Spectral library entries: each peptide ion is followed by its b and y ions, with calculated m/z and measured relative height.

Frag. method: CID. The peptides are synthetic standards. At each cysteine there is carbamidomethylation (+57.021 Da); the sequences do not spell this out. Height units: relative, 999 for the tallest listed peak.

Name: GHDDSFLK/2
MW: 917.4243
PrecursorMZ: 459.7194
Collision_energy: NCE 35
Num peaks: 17
147.113 119 y(1)
195.088 190 b(2)
213.074 15 b(4)(2+)
260.197 53 y(2)
305.166 14 y(5)(2+)
310.115 60 b(3)
386.667 33 b(7)(2+)
407.265 55 y(3)
425.142 91 b(4)
431.209 999 y(7)(2+)
494.297 83 y(4)
512.174 285 b(5)
609.324 91 y(5)
659.242 100 b(6)
724.351 428 y(6)
772.326 210 b(7)
861.410 10 y(7)

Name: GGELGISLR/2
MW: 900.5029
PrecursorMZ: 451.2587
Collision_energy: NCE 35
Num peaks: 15
175.119 35 y(1)
244.093 155 b(3)
288.203 113 y(2)
357.177 473 b(4)
375.235 604 y(3)
394.237 52 y(7)(2+)
414.198 190 b(5)
422.748 10 y(8)(2+)
488.319 244 y(4)
527.282 426 b(6)
545.341 999 y(5)
614.314 89 b(7)
658.425 211 y(6)
727.398 35 b(8)
787.467 7 y(7)

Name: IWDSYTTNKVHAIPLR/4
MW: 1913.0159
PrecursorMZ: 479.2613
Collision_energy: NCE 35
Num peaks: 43
175.119 13 y(1)
193.132 3 y(3)(2+)
236.150 1 y(6)(3+)
249.674 50 y(4)(2+)
269.173 2 y(7)(3+)
285.192 4 y(5)(2+)
288.203 39 y(2)
300.171 71 b(2)
349.886 2 y(9)(3+)
353.722 88 y(6)(2+)
383.568 11 y(10)(3+)
385.256 80 y(3)
403.256 9 y(7)(2+)
415.198 10 b(3)
417.251 22 y(11)(3+)
449.223 18 b(11)(3+)
467.303 46 y(8)(2+)
471.605 38 y(12)(3+)
472.902 78 b(12)(3+)
498.340 141 y(4)
500.616 109 y(13)(3+)
502.230 9 b(4)
510.596 18 b(13)(3+)
524.325 33 y(9)(2+)
538.958 999 y(14)(3+)
555.267 12 b(9)(2+)
569.377 23 y(5)
574.849 83 y(10)(2+)
600.985 784 y(15)(3+)
604.801 24 b(10)(2+)
625.372 54 y(11)(2+)
665.293 19 b(5)
673.330 10 b(11)(2+)
706.436 26 y(6)
706.904 26 y(12)(2+)
708.849 32 b(12)(2+)
750.420 19 y(13)(2+)
805.504 2 y(7)
807.934 4 y(14)(2+)
870.459 1 b(15)(2+)
981.431 1 b(8)
1047.642 1 y(9)
1109.526 1 b(9)

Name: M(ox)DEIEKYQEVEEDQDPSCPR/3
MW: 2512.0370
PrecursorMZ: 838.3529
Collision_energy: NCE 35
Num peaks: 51
260.121 4 y(4)(2+)
263.070 13 b(2)
272.172 155 y(2)
308.647 18 y(5)(2+)
366.161 11 y(6)(2+)
392.112 39 b(3)
430.190 22 y(7)(2+)
432.202 80 y(3)
463.202 3 b(7)(2+)
505.196 49 b(4)
519.234 46 y(4)
527.232 12 b(8)(2+)
552.225 31 y(9)(2+)
591.753 59 b(9)(2+)
616.287 955 y(5)
634.239 83 b(5)
641.287 97 b(10)(2+)
666.280 37 y(11)(2+)
705.808 179 b(11)(2+)
730.802 37 y(12)(2+)
731.314 451 y(6)
762.334 62 b(6)
770.330 215 b(12)(2+)
827.843 153 b(13)(2+)
859.373 117 y(7)
876.362 12 y(14)(2+)
891.872 365 b(14)(2+)
925.397 47 b(7)
940.410 83 y(15)(2+)
949.386 999 b(15)(2+)
974.400 145 y(8)
997.912 27 b(16)(2+)
1004.931 108 y(16)(2+)
1041.428 154 b(17)(2+)
1053.456 96 b(8)
1061.473 53 y(17)(2+)
1103.442 159 y(9)
1121.444 788 b(18)(2+)
1169.970 13 b(19)(2+)
1182.498 104 b(9)
1183.508 64 y(19)(2+)
1232.485 137 y(10)
1281.567 200 b(10)
1331.553 19 y(11)
1410.609 85 b(11)
1460.596 5 y(12)
1539.652 26 b(12)
1654.679 15 b(13)
1782.737 8 b(14)
1879.813 6 y(15)
1897.764 6 b(15)

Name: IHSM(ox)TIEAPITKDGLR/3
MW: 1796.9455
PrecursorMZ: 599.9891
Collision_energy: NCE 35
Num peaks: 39
173.116 3 y(3)(2+)
175.119 13 y(1)
243.112 10 b(4)(2+)
251.150 199 b(2)
288.203 8 y(2)
294.677 12 y(5)(2+)
338.182 36 b(3)
345.201 110 y(6)(2+)
345.224 110 y(3)
350.178 6 b(6)(2+)
450.218 167 b(8)(2+)
450.269 167 y(8)(2+)
460.251 99 y(4)
485.788 369 y(9)(2+)
498.745 69 b(9)(2+)
550.309 65 y(10)(2+)
555.287 41 b(10)(2+)
586.265 105 b(5)
588.346 574 y(5)
657.375 48 y(12)(2+)
689.394 171 y(6)
699.349 83 b(6)
727.371 104 b(13)(2+)
730.893 154 y(13)(2+)
755.882 60 b(14)(2+)
774.409 999 y(14)(2+)
802.478 37 y(7)
812.424 36 b(15)(2+)
828.392 127 b(7)
842.938 74 y(15)(2+)
899.429 150 b(8)
899.531 150 y(8)
970.568 32 y(9)
996.482 14 b(9)
1099.611 10 y(10)
1109.566 11 b(10)
1210.614 6 b(11)
1212.695 6 y(11)
1313.742 2 y(12)

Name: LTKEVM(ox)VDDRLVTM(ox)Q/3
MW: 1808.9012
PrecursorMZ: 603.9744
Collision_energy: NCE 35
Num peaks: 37
215.139 5 b(2)
236.642 1 b(4)(2+)
294.112 53 y(2)
343.234 2 b(3)
359.694 5 b(6)(2+)
395.159 228 y(3)
409.228 7 b(7)(2+)
439.724 4 y(7)(2+)
466.742 16 b(8)(2+)
472.277 2 b(4)
494.228 19 y(4)
497.237 4 y(8)(2+)
524.255 7 b(9)(2+)
546.771 5 y(9)(2+)
571.345 20 b(5)
607.312 1 y(5)
620.289 2 y(10)(2+)
658.848 88 b(11)(2+)
669.823 2 y(11)(2+)
708.382 999 b(12)(2+)
718.380 13 b(6)
734.345 2 y(12)(2+)
758.906 333 b(13)(2+)
763.413 3 y(6)
798.392 26 y(13)(2+)
817.449 7 b(7)
832.423 605 b(14)(2+)
848.916 8 y(14)(2+)
878.440 11 y(7)
932.476 11 b(8)
993.467 8 y(8)
1047.503 4 b(9)
1092.535 4 y(9)
1203.604 1 b(10)
1239.571 1 y(10)
1316.688 1 b(11)
1415.756 1 b(12)

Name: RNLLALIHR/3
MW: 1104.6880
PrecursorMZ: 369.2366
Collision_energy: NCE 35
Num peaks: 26
156.593 93 y(2)(2+)
175.119 132 y(1)
192.621 6 b(3)(2+)
213.135 186 y(3)(2+)
249.163 123 b(4)(2+)
269.677 403 y(4)(2+)
271.151 83 b(2)
284.682 117 b(5)(2+)
305.195 292 y(5)(2+)
312.178 764 y(2)
341.224 111 b(6)(2+)
361.737 26 y(6)(2+)
384.235 636 b(3)
397.766 13 b(7)(2+)
418.279 1 y(7)(2+)
425.262 999 y(3)
466.295 138 b(8)(2+)
475.301 31 y(8)(2+)
497.319 421 b(4)
538.346 441 y(4)
568.357 854 b(5)
609.383 427 y(5)
681.441 376 b(6)
722.467 5 y(6)
794.525 47 b(7)
835.551 1 y(7)

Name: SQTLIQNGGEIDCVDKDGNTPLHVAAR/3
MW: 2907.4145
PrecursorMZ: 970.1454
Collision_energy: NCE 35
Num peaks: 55
277.164 14 y(5)(2+)
317.146 72 b(3)
317.193 72 y(3)
382.232 34 y(7)(2+)
416.262 40 y(4)
430.230 27 b(4)
518.288 121 y(10)(2+)
543.314 79 b(5)
553.320 92 y(5)
575.802 61 y(11)(2+)
639.849 128 y(12)(2+)
666.405 22 y(6)
671.372 28 b(6)
697.363 84 y(13)(2+)
746.897 78 y(14)(2+)
763.457 365 y(7)
785.415 65 b(7)
826.912 545 y(15)(2+)
842.437 131 b(8)
864.505 326 y(8)
879.920 114 b(16)(2+)
884.426 346 y(16)(2+)
899.458 239 b(9)
937.433 143 b(17)(2+)
940.968 364 y(17)(2+)
965.944 9 b(18)(2+)
978.548 43 y(9)
1005.489 83 y(18)(2+)
1022.966 95 b(19)(2+)
1028.501 145 b(10)
1034.000 138 y(19)(2+)
1035.569 176 y(10)
1062.511 390 y(20)(2+)
1073.490 90 b(20)(2+)
1119.532 718 y(21)(2+)
1141.585 97 b(11)
1150.596 98 y(11)
1178.558 49 b(22)(2+)
1183.561 909 y(22)(2+)
1240.103 999 y(23)(2+)
1256.612 82 b(12)
1278.691 98 y(12)
1296.622 456 b(24)(2+)
1296.645 456 y(24)(2+)
1332.140 48 b(25)(2+)
1347.169 487 y(25)(2+)
1367.659 90 b(26)(2+)
1393.718 27 y(13)
1416.642 17 b(13)
1515.711 24 b(14)
1630.738 52 b(15)
1652.817 21 y(15)
1758.833 8 b(16)
1873.860 64 b(17)
1880.928 11 y(17)